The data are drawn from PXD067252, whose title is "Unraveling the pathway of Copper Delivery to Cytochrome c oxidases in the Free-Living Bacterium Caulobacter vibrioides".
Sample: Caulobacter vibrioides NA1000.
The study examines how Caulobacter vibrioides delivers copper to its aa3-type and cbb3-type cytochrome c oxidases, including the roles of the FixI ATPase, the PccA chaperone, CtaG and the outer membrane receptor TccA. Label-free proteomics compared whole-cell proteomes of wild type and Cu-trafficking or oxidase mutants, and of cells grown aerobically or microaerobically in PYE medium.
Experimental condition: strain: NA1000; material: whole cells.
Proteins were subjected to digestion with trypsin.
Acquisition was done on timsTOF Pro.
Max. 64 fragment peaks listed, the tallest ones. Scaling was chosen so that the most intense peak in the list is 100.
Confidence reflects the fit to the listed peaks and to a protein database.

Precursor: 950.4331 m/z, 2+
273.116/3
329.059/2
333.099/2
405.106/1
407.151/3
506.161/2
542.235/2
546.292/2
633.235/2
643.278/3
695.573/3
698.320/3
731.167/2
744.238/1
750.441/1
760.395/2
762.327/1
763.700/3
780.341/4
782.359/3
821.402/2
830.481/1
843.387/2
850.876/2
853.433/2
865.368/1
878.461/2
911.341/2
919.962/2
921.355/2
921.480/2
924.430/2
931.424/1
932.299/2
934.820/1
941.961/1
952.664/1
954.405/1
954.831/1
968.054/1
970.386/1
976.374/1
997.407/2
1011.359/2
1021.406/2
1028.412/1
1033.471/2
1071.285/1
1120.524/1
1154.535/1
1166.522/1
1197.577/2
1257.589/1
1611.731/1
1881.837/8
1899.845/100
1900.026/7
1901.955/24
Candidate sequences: {"GAVDYHHSEGLVETDDR": "high"}
Mods: none
Calculated mass: 1898.8395 Da
Intensity explained: 50%
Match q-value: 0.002
Organism: Caulobacter vibrioides
Assignments: 273.116 [y(2)-NH3], 643.278 [b(6)], 762.327 [b(7)-H2O], 780.341 [b(7)], 1033.471 [y(9)], 1120.524 [y(10)], 1166.522 [b(11)], 1257.589 [y(11)], 1899.845 [prec]